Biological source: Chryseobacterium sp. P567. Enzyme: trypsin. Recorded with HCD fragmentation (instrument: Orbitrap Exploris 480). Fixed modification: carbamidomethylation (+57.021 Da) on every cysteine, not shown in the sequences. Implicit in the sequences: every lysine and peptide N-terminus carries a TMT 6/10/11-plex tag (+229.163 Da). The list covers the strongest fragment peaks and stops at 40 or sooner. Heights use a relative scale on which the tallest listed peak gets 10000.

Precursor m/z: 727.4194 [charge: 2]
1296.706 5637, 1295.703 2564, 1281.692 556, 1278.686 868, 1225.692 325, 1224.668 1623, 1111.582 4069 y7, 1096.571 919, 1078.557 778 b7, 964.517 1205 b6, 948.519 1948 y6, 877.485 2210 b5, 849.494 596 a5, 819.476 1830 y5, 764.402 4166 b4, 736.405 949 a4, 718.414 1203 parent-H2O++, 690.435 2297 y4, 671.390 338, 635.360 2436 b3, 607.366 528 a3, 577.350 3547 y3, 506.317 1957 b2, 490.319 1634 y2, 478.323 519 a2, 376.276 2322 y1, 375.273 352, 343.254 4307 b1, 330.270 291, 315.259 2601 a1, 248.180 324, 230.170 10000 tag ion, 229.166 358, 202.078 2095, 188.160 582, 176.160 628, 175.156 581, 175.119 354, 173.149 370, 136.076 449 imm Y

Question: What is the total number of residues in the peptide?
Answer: Residues: 8.

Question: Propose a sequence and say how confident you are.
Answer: LYEEISNK
Assignment confidence: 0.99
Runners-up: n/a